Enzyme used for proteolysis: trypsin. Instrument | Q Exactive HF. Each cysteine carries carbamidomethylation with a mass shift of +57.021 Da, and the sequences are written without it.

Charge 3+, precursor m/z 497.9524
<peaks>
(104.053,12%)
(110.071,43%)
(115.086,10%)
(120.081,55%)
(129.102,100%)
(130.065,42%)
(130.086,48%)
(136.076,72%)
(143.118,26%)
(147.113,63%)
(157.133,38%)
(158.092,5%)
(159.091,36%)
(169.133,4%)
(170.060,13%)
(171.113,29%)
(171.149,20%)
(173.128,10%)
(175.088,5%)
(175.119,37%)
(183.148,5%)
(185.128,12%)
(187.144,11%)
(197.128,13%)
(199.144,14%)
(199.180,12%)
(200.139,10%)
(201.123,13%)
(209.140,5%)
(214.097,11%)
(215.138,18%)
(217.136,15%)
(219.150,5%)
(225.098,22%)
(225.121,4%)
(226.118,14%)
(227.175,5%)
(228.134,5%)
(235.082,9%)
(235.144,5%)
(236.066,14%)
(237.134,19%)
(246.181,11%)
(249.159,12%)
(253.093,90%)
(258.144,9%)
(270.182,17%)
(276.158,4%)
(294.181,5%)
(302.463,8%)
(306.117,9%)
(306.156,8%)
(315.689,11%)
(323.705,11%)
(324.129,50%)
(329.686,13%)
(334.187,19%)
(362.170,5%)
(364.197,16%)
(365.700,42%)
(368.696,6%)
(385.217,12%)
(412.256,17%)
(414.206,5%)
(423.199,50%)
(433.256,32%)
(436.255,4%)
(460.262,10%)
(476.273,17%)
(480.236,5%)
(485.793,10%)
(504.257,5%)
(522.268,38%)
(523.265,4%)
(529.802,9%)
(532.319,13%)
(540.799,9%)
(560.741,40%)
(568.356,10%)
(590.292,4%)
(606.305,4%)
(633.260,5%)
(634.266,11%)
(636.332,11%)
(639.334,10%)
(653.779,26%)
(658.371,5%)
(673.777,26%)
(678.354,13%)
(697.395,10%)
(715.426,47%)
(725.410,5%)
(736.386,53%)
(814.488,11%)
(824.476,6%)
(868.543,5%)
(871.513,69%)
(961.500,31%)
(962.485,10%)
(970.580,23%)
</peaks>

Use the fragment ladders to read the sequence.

The precursor ion at m/z 497.9524 carries charge 3+, so its neutral mass is 1490.835 Da.

y series, read from the C-terminus, beginning at water plus a proton (19.018):
y1 147.113: +128.095 = K
y 412.256: +265.143 = a gap consistent with H + K
y 568.356: +156.100 = R
y 715.426: +147.070 = F
y 814.488: +99.062 = V
y 871.513: +57.025 = G
y 970.580: +99.067 = V
Final y -> MH+: 521.26 = a gap of unknown composition

b ions: N-terminus first, starting mass one proton (1.007):
b2 253.093: +252.086 = a gap consistent with D + H
b3 324.129: +71.036 = A
b4 423.199: +99.070 = V
b5 522.268: +99.069 = V
b 678.354: +156.086 = a gap consistent with R, or G + V

Sequence with mass gaps: <gap 252.086>AVVVGVFR<gap 265.143>K.

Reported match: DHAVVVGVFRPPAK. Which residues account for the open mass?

252.086: DH, 252.086 by calculation
265.143: PPA, 265.143 by calculation
Peptide mass: 1490.836 Da (calculated).

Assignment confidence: 99%
Fragment assignments: 110.071 = immonium H, 120.081 = immonium F, 129.102 = y1-H2O+, 130.086 = y1-NH3+, 147.113 = y1+, 200.139 = y2-H2O+, 201.123 = y2-NH3+, 225.098 = a2+, 235.082 = b2-H2O+, 253.093 = b2+, 270.182 = internal AVV, 306.117 = b3-H2O+, 324.129 = b3+, 412.256 = y4+, 423.199 = b4+, 436.255 = y8++, 485.793 = y9++, 504.257 = b5-H2O+, 522.268 = b5+, 540.799 = b10++, 568.356 = y5+, 678.354 = b7+, 715.426 = y6+, 814.488 = y7+, 871.513 = y8+, 970.580 = y9+
Probably mixed in: VPVHVPQPYTVEK (3+, m/z 498.28): 197.128 = b2+, 433.256 = b4+, 476.273 = y4+, 532.319 = b5+, 639.334 = y5+, 736.386 = y6+, 961.500 = y8+